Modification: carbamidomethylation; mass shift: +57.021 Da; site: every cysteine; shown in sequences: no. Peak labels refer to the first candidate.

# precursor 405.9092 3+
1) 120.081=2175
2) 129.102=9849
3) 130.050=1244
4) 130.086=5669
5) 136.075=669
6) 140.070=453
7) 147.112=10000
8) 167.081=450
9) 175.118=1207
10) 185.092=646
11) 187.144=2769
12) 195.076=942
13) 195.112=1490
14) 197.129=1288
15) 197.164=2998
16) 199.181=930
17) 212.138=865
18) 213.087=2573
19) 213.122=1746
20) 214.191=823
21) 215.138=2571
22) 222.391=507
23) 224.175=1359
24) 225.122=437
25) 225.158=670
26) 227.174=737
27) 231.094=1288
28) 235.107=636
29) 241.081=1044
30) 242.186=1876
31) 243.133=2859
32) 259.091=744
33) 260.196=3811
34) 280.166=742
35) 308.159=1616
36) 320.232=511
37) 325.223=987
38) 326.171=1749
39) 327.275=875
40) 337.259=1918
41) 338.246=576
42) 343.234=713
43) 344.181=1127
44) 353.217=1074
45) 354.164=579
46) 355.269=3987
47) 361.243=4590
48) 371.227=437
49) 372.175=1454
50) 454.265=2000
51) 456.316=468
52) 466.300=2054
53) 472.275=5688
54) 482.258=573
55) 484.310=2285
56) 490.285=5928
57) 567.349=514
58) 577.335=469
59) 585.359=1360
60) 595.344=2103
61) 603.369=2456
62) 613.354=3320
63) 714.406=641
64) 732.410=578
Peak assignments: 147.112 is y1 | 129.102 is y1-H2O | 490.285 is y4 | 472.275 is y4-H2O | 130.086 is y1-NH3 | 361.243 is y3 | 355.269 is b3 | 260.196 is y2 | 613.354 is b5 | 243.133 is int. IE | 187.144 is int. TL-CO | 215.138 is int. TL | 603.369 is y5 | 484.310 is b4 | 595.344 is b5-H2O | 466.300 is b4-H2O | 337.259 is b3-H2O | 242.186 is b2 | 326.171 is int. LET-H2O | 372.175 is int. IEE | 585.359 is y5-H2O | 224.175 is b2-H2O | 197.129 is int. TL-H2O | 344.181 is int. LET | 241.081 is int. EE-H2O | 199.181 is int. LI-CO | 327.275 is a3 | 214.191 is a2 | 259.091 is int. EE | 227.174 is int. LI | 343.234 is y3-H2O | 225.158 is b2-NH3 | 714.406 is y6-H2O | 354.164 is int. IEE-H2O | 732.410 is y6 | 338.246 is b3-NH3 | 456.316 is a4 | 225.122 is int. IE-H2O
Interpretation: KLIEELETLK
Confidence: confident, 99%
Modified residues: none
Chemical formula: C55H98N12O18
Mass error: -5.3 ppm
Backbone bonds with an ion: 8 of 9
Observed mass: 1214.706 Da
Residues whose order the peaks leave open: K1-L2

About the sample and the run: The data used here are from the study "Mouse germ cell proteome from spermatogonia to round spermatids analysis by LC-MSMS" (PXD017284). Taxonomy: Mus musculus. The sample: material: male germ cells; time: round spermatids; fraction: fraction 1. Peptides were generated by digestion with trypsin. Instrument: Q Exactive HF; fragmentation: HCD.